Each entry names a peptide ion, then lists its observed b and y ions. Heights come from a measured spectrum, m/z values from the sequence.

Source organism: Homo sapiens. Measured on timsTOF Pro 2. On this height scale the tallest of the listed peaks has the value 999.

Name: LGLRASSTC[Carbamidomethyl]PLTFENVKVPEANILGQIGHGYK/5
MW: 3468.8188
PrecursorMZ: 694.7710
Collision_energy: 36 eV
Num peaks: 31
367.20 297 y3
430.22 342 y8++
440.30 401 b4
486.77 439 y9++
504.26 204 y4
522.27 487 b10++
543.31 321 y10++
561.28 156 y5
598.37 384 b6
600.33 235 y11++
629.33 335 b12++
635.85 256 y12++
674.36 287 y6
685.40 467 b7
748.90 346 y14++
786.45 850 b8
798.43 194 y15++
802.42 211 y7
824.41 301 b15++
859.44 999 y8
862.48 225 y16++
946.48 432 b9
969.03 415 y18++
972.53 560 y9
1033.56 391 y19++
1085.61 135 y10
1107.09 218 y20++
1136.09 318 b21++
1157.61 342 y21++
1496.79 62 y14
1595.85 97 y15

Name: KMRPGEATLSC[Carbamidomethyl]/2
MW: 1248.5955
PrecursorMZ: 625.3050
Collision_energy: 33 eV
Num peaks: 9
266.08 722 y2
480.21 575 y4
570.32 999 b5
699.36 147 b6
834.37 327 y8
871.45 164 b8
984.53 101 b9
990.47 327 y9
1071.56 260 b10

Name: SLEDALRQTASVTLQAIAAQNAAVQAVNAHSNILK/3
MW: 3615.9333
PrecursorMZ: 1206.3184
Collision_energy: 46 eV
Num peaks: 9
574.36 596 y5
686.86 106 b13++
711.41 480 y6
995.56 692 y9
1034.56 999 b20++
1194.66 547 y11
1293.73 720 y12
1435.80 999 y14
1549.84 643 y15

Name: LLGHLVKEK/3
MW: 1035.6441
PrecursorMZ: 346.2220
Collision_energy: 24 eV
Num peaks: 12
276.16 221 y2
377.23 402 y6++
404.25 310 y3
405.75 610 y7++
421.26 195 b4
462.29 162 y8++
503.32 742 y4
534.34 140 b5
616.40 999 y5
633.41 170 b6
753.46 179 y6
810.48 323 y7